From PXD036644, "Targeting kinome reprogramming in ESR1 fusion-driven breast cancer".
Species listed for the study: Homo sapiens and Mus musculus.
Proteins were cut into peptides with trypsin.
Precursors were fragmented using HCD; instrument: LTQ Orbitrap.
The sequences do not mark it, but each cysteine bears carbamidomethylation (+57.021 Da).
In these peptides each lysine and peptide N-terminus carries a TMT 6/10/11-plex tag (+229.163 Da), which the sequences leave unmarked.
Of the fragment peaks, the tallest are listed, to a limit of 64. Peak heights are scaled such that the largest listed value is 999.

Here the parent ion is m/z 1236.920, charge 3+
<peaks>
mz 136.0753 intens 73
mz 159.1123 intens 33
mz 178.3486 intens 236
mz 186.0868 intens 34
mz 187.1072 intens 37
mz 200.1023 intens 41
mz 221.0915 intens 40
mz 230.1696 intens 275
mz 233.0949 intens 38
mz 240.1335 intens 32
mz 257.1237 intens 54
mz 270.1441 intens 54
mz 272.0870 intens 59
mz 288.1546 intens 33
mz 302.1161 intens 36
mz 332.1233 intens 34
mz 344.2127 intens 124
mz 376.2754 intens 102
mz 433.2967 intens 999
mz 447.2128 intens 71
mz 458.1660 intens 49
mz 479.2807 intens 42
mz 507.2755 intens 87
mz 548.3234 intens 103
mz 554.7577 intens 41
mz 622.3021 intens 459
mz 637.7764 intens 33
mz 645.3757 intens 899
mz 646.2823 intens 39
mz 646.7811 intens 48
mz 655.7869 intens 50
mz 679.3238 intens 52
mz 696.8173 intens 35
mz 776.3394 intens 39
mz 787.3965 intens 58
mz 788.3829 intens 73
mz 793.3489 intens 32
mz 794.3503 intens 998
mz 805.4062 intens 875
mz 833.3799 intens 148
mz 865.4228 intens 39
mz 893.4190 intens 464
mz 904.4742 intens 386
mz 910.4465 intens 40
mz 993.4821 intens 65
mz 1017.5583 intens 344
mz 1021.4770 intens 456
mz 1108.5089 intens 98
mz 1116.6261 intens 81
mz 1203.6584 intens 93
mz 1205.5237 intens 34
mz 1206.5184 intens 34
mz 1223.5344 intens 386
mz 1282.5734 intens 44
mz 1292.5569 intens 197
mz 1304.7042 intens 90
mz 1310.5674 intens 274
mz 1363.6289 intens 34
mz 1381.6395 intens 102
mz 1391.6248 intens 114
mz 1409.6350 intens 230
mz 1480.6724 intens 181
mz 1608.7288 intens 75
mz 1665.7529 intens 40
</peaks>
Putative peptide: NYDGDVQSDSVAQGYGSLGMMTSVLVCPDGK (99%)
PTMs: only the fixed ones
Formula: C151[13C]8H252N38[15N]2O55S3
Bonds covered: 24 of 30
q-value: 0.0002
Fragment assignments: Imm-Y at 136.0753, internal SV-CO at 159.1123, internal QG at 186.0868, internal SV at 187.1072, internal AQ at 200.1023, internal GY at 221.0915, cleaved tag at 230.1696, internal MT at 233.0949, internal AQG at 257.1237, internal TSV-H2O at 270.1441, internal TSV at 288.1546, b(1) at 344.2127, y(1) at 376.2754, y(2) at 433.2967, a(2) at 479.2807, b(2) at 507.2755, y(3) at 548.3234, b(3) at 622.3021, y(4) at 645.3757, b(4) at 679.3238, b(5)-H2O at 776.3394, y(5)-H2O at 787.3965, y(5)-NH3 at 788.3829, b(5) at 794.3503, y(5) at 805.4062, a(6) at 865.4228, b(6) at 893.4190, y(6) at 904.4742, a(7) at 993.4821, y(7) at 1017.5583, b(7) at 1021.4770, b(8) at 1108.5089, y(8) at 1116.6261, y(9) at 1203.6584, b(9)-H2O at 1205.5237, b(9)-NH3 at 1206.5184, b(9) at 1223.5344, a(10) at 1282.5734, b(10)-H2O at 1292.5569, y(10) at 1304.7042, b(10) at 1310.5674, a(11) at 1381.6395, b(11)-H2O at 1391.6248, b(11) at 1409.6350, b(12) at 1480.6724, b(13) at 1608.7288, b(14) at 1665.7529